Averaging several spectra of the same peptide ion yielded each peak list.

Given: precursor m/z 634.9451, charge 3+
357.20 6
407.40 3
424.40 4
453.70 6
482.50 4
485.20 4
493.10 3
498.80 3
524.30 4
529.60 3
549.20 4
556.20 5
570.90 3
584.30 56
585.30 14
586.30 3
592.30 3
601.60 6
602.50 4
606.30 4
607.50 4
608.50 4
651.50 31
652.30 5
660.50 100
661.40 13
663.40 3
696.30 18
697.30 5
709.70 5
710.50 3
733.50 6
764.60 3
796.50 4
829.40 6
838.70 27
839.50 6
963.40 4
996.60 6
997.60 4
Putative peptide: AGVPC[Carbamidomethyl]VPGSDGPLGDDM[Oxidation]DK
Est. probability: 0.90
PTMs: carbamidomethylation on C5 and oxidation on M17
Elemental formula: C77H123N21O31S2
Calculated monoisotopic mass: 1901.8135 Da
Intensity explained: 67%
Bond coverage: 6 of 18
Source protein: Biotin carboxylase (accC, P24182)
Annotated peaks: {"y4": 524.30, "y6": 696.30, "y9": 963.40, "y13^2": 660.50, "y16^2": 838.70, "b5": 485.20, "b6": 584.30, "y13-H2O^2": 651.50, "b7-H2O": 663.40, "b6 13C": 585.30, "y6 13C": 697.30}

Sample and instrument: Biological source: Escherichia coli. Ion dissociation was performed by CID. Fragment m/z values are accurate only to about 0.5.